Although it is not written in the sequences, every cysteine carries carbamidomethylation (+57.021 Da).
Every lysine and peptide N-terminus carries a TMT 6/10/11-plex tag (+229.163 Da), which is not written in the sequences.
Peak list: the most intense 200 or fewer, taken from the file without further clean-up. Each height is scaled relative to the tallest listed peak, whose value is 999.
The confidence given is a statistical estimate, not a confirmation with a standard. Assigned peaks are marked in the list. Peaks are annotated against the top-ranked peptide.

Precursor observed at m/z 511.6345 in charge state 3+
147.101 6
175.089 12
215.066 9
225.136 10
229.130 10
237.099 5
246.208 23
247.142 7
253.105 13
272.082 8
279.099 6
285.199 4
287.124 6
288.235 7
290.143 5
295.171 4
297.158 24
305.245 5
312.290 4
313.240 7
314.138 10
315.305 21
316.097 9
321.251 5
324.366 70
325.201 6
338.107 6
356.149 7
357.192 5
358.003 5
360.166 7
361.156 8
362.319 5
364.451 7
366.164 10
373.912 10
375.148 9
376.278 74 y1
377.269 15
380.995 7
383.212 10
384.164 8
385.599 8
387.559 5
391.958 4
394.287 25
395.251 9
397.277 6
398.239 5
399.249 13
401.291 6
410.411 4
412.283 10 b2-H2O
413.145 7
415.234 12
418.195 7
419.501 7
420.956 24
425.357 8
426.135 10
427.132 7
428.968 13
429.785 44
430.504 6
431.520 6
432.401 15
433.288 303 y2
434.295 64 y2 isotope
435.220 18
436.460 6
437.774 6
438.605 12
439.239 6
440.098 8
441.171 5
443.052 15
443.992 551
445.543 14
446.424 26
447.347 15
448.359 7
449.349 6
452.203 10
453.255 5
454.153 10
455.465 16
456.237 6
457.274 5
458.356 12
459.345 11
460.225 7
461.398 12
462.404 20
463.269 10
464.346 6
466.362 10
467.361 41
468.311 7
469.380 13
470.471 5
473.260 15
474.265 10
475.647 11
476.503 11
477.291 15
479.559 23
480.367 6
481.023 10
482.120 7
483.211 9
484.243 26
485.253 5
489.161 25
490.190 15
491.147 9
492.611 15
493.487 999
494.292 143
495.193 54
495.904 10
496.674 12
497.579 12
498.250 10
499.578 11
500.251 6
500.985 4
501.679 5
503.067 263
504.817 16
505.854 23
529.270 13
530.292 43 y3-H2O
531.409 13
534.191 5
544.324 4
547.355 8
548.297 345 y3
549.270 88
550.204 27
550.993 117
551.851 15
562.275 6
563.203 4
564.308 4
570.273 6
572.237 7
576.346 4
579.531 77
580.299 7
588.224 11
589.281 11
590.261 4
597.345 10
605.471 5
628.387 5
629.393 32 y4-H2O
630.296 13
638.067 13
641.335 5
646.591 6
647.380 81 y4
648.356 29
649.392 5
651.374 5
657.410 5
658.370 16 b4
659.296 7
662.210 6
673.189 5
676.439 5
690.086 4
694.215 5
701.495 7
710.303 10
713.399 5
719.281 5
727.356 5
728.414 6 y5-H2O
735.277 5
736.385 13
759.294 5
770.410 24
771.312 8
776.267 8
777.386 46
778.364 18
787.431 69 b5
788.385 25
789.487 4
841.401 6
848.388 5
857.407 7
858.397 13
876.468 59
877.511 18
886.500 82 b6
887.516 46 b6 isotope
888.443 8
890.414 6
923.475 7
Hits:
1. TVVEEVVDGK: 0.90
Error: -3.0 ppm
Share of listed intensity explained: 22%
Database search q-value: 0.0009
Protein match: Keratin, type I cytoskeletal 20 (Krt20, P25030)
Protein's organism: Rattus norvegicus
Precursor neutral mass: 1531.882 Da

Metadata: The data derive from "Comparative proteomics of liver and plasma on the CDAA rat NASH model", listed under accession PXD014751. Taxonomy: Rattus norvegicus. The sample: strain: Han Wistar (RjHan:WI); time: 12 weeks on diet; diet: CDAA and CSAA animals mixed in one TMT plex. Proteins were digested with trypsin. Instrument: Orbitrap Fusion Lumos, CID.